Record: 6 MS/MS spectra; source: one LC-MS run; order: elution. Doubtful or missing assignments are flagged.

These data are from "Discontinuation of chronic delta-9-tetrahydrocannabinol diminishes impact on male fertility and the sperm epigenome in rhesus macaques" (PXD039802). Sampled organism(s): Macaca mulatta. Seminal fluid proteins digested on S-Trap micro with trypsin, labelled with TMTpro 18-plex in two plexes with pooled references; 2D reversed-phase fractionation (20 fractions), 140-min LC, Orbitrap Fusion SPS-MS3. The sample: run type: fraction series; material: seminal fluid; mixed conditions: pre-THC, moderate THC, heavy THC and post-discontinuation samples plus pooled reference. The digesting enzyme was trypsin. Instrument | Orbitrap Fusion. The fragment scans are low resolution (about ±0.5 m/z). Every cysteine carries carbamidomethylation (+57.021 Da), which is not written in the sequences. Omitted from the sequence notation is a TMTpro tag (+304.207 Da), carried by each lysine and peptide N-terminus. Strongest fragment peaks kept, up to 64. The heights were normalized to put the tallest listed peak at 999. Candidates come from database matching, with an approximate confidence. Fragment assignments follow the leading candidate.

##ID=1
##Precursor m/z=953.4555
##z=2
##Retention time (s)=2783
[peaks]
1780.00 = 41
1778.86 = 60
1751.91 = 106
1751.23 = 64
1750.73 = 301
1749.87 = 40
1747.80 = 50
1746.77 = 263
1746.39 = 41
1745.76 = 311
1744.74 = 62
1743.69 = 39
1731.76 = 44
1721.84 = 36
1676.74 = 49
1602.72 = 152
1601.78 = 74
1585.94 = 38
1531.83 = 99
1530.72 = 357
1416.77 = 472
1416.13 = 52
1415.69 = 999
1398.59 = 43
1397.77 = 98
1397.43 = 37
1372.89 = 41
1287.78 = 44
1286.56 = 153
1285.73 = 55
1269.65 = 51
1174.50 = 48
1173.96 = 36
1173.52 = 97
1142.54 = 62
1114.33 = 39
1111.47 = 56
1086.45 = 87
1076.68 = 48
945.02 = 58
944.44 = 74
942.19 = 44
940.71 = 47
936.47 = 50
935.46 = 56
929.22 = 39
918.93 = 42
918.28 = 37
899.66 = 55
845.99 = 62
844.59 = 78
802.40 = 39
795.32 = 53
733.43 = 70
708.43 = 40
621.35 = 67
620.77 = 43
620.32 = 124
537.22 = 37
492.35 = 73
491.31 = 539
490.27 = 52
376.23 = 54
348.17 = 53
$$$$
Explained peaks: y5 at 621.35, y7 +SS at 795.32, y9 +YQ at 1086.45, y10 +S at 1173.52, y11 +I at 1286.56, y12 +E at 1415.69, y13 +N[+0.9840] at 1530.72, b1 +A at 376.23, b2 +N[+0.9840] at 491.31, b3 +E at 620.32, b4 +I at 733.43, b7 +SYQ at 1111.47, b9 +SS at 1285.73, b12 +STE at 1602.72, b13 +E at 1731.76, y11-NH3 at 1269.65, y12-H2O at 1397.77, b5-H2O at 802.40, precursor-H2O++ at 944.44, b2 isotope at 492.35, y13 isotope at 1531.83
Match: AN[+0.9840]EISYQSSSTEER - near certain

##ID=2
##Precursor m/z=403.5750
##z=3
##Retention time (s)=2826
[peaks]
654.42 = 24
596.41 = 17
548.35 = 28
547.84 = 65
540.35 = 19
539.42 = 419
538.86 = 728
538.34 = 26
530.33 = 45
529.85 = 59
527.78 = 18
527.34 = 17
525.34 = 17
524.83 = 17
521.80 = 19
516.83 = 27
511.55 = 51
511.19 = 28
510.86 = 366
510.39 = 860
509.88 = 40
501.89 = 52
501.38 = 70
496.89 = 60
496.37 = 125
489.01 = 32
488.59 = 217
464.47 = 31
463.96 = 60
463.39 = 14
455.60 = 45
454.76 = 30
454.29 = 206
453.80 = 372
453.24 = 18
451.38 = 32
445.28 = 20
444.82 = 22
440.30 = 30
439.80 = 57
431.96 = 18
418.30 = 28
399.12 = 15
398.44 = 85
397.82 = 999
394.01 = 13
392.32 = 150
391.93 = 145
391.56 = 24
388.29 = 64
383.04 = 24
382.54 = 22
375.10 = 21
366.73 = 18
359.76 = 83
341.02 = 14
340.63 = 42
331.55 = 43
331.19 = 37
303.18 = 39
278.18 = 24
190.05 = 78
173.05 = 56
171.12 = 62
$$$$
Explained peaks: y2 +GN at 190.05, y3 +I at 303.18, y6 +THL at 654.42, b1 +L at 418.30, b5++ at 453.80, b6++ +I at 510.39, b7++ +G at 538.86, b7+++ at 359.76
Match: LHTHLIGN - very likely

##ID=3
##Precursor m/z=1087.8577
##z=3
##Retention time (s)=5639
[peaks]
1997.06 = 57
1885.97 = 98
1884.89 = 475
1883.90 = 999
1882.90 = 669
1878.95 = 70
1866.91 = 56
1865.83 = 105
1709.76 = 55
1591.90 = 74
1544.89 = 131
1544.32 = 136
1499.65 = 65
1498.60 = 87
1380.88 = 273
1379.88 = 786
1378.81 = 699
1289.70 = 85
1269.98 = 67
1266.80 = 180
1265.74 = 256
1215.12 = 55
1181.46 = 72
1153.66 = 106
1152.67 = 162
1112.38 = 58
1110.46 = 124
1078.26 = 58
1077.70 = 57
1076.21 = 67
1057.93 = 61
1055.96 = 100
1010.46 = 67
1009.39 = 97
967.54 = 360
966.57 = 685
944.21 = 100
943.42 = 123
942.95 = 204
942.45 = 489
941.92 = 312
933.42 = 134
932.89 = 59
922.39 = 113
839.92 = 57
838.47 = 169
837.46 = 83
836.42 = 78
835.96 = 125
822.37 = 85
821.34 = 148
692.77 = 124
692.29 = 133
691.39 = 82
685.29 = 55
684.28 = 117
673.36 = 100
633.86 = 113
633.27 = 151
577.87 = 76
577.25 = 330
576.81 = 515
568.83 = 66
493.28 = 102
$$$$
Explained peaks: y5 at 684.28, y6 +H at 821.34, y7 +T at 922.39, y8 +S at 1009.39, y9 +T at 1110.46, y10 +A at 1181.46, y12++ +TT at 692.29, y13 +D at 1498.60, y15++ +TA at 835.96, y17 +PD at 1882.90, y17++ at 941.92, b2 +TS at 493.28, b4 +PT at 691.39, b5 +F at 838.47, b6 +Q at 966.57, b7 +W at 1152.67, b7++ at 576.81, b8 +L at 1265.74, b9 +I at 1378.81, b17++ at 1076.21, y17-NH3 at 1865.83, y17-H2O++ at 932.89, b4-H2O at 673.36, y5 isotope at 685.29, y6 isotope at 822.37, b6 isotope at 967.54, y8 isotope at 1010.46, b7 isotope at 1153.66, b8 isotope at 1266.80, y13 isotope at 1499.65, y17-NH3 isotope at 1866.91
Match: TSPTFQWLIPDTADTTATSTHCAYDR via the M+1 peak - toss-up / TSPTFQ[+0.9840]WLIPDTADTTATSTHCAYDR - long shot
Deamidation and a 13C precursor both add about 1 Da.

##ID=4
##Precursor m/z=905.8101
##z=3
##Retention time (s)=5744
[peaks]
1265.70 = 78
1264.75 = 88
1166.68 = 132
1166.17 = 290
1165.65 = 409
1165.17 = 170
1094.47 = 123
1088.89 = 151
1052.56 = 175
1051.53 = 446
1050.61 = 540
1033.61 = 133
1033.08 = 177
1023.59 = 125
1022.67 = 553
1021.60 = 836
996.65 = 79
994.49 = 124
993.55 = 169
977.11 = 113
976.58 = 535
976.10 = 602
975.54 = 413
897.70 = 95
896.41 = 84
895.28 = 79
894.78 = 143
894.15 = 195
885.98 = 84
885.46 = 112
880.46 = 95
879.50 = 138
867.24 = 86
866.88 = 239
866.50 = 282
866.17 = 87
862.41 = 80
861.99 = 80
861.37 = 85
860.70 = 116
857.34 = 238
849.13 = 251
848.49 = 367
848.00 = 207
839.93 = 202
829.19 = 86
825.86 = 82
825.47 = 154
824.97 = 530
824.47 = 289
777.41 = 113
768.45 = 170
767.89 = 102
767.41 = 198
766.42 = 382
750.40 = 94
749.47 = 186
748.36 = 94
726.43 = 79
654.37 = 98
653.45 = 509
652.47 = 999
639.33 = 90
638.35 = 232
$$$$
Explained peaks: y6 at 638.35, y7 +Q at 766.42, y8 +I at 879.50, y9 +N at 993.55, y10 +G at 1050.61, y12 +TL at 1264.75, y16++ at 848.00, b3 +TFV at 652.47, b4 +P at 749.47, b7 +GSQ at 1021.60, b11++ at 726.43, b14++ +TLG at 861.99, b16++ +NI at 975.54, b19++ +QNH at 1165.17, y7-H2O at 748.36, y6 isotope at 639.33, b3 isotope at 653.45, b4 isotope at 750.40, y7 isotope at 767.41, y8 isotope at 880.46, y9 isotope at 994.49, b7 isotope at 1022.67, y10 isotope at 1051.53, y12 isotope at 1265.70
Match: TFVPGSQPGEFTLGNIQNHPGLT - very likely

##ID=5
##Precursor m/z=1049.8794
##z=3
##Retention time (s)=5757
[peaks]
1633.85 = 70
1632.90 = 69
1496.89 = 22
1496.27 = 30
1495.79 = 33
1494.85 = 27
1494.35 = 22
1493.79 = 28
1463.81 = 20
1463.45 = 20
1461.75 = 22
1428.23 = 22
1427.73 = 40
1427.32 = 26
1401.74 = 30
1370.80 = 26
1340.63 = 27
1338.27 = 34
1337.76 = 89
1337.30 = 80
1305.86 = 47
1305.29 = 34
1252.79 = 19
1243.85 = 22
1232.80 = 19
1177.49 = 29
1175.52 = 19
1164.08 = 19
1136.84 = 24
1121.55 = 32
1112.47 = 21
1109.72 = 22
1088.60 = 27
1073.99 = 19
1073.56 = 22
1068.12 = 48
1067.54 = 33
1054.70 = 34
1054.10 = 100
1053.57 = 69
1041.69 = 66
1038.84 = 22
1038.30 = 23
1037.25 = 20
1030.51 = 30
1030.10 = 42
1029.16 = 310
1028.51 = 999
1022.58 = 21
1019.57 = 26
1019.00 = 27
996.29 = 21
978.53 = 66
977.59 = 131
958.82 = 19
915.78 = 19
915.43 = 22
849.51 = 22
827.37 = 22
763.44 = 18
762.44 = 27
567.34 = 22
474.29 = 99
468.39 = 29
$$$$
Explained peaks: y4 at 474.29, y7 +PYD at 849.51, y20++ at 1053.57, b1 +Y at 468.39, b2 +V at 567.34, b4 +M[+15.9949]I at 827.37, b6 +VD at 1041.69, b22++ at 1337.30, b23++ +E at 1401.74
Match: YVM[+15.9949]IVDPAISISGPAGSYRPYDEGLR via the M+1 peak - likely

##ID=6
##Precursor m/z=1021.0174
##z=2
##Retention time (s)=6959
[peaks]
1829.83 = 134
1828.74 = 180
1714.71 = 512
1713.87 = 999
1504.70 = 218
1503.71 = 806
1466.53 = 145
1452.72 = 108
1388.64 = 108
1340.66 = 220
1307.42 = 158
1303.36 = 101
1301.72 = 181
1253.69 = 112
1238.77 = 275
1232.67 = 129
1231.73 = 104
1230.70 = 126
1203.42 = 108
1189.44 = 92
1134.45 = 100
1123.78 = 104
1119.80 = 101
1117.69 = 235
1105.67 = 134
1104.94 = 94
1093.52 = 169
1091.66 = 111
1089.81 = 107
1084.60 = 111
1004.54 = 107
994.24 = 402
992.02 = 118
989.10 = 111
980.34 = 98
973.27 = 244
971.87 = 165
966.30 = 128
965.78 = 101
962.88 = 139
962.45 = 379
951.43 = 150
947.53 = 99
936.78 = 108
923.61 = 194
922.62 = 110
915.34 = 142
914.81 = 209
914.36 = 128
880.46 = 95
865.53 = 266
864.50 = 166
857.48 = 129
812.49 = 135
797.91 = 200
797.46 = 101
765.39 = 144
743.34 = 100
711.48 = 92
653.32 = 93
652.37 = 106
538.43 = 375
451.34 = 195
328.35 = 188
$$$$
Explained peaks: y3 +PLV at 328.35, y5 +PI at 538.43, b5 at 880.46, b6 +A at 951.43, b9 +ACA at 1253.69, b10 +S at 1340.66, b11 +Y at 1503.71, b13 +PI at 1713.87, b7-H2O at 1004.54, a6 at 923.61, b11 isotope at 1504.70, b13 isotope at 1714.71
Match: NMCGLAACASYPIPLV - likely